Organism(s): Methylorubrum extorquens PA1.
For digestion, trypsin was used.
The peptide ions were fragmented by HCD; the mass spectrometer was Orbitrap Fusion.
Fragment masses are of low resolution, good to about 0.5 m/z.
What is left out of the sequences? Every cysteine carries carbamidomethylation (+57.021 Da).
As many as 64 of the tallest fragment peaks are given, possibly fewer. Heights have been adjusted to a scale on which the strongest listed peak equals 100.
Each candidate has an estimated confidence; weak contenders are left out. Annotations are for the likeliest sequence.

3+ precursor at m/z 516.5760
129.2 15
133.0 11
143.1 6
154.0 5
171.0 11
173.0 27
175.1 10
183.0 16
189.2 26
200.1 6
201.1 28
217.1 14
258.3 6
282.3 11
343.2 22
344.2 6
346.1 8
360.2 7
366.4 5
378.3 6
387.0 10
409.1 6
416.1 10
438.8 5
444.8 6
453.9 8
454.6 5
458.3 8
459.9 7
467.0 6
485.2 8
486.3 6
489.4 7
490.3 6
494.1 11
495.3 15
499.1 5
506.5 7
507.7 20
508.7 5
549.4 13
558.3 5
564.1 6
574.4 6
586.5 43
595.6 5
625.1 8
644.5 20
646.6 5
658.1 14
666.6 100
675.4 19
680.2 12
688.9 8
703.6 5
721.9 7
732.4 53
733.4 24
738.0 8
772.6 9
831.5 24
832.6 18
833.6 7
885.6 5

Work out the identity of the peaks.
175.1 y1 +R
343.2 y3 +AP
458.3 y4 +D
644.5 y6 +EG
772.6 y7 +K
387.0 y7²⁺
885.6 y8 +L
494.1 y9²⁺ +T
586.5 y11²⁺ +GQ
666.6 y12²⁺ +C
217.1 b2 +SE
416.1 b4-H2O
189.2 a2 or b3²⁺

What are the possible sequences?
SECGQTLKEGDAPR
Est. probability: 99%

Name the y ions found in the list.
y1, y3, y4, y6, y7, y8, y9, y11 and y12.

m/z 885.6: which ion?
The peak at m/z 885.6 belongs to y8, i.e. the last 8 residues (LKEGDAPR), charge 1+.

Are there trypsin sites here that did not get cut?
1, C-terminal to K8.

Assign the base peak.
You are looking at y12²⁺ at m/z 666.6, which corresponds to the last 12 residues (CGQTLKEGDAPR), charge 2+.